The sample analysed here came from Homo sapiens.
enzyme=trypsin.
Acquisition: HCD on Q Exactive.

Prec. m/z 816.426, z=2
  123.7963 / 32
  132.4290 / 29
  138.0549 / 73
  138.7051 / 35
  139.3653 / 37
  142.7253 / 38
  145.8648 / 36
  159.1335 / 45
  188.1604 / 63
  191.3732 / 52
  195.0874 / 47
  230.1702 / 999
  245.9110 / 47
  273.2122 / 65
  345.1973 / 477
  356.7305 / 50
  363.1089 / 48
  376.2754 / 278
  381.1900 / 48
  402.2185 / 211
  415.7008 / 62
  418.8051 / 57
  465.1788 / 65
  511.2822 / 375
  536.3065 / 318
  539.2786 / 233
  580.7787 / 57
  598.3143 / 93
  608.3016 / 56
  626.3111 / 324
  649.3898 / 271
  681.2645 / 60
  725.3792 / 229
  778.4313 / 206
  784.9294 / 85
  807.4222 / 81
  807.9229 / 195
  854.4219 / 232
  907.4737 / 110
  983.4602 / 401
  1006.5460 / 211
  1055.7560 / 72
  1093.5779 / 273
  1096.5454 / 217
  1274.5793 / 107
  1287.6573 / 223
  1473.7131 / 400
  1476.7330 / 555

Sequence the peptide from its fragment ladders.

Precursor (2+) at m/z 816.426: neutral mass 1630.837 Da.

y series from the C-terminal end, starting value H2O + H+ (19.018):
y1 376.2754: +357.2576 = K(+229.16)
y2 536.3065: +160.0311 = C(+57.02)
y3 649.3898: +113.0833 = L/I
y4 778.4313: +129.0415 = E
y5 907.4737: +129.0424 = E
y6 1006.5460: +99.0723 = V
y7 1093.5779: +87.0319 = S
y9 1287.6573: +194.0794 = a mass that would fit G + H
From the last y ion to the whole peptide (MH+): 344.19 = D with the terminal +229.16

b series read N-terminus first; origin at a proton (1.007):
b1 345.1973: +344.1900 = D with the terminal +229.16
b2 402.2185: +57.0212 = G
b3 539.2786: +137.0601 = H
b4 626.3111: +87.0325 = S
b5 725.3792: +99.0681 = V
b6 854.4219: +129.0427 = E
b7 983.4602: +129.0383 = E
b8 1096.5454: +113.0852 = L/I
(MH+ - H2O) less the final b ion: 517.29 = a mass that would fit C(+57.02) + K(+229.16)

(+229.16)-DGHSVEELC(+57.02)K(+229.16), calculated mass 1630.839 Da, is the peptide that was matched. Note that the steps do not separate L from I.

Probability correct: 0.99
Interpreted peaks: 376.2754 -> y1 | 536.3065 -> y2 | 649.3898 -> y3 | 778.4313 -> y4 | 907.4737 -> y5 | 1006.5460 -> y6 | 1093.5779 -> y7 | 1287.6573 -> y9 | 345.1973 -> b1 | 402.2185 -> b2 | 539.2786 -> b3 | 626.3111 -> b4 | 725.3792 -> b5 | 854.4219 -> b6 | 983.4602 -> b7 | 1096.5454 -> b8 | 608.3016 -> b4-H2O | 511.2822 -> a3 | 598.3143 -> a4 | 807.4222 -> precursor-H2O²⁺ | 195.0874 -> int GH | 381.1900 -> int GHSV | 230.1702 -> tag ion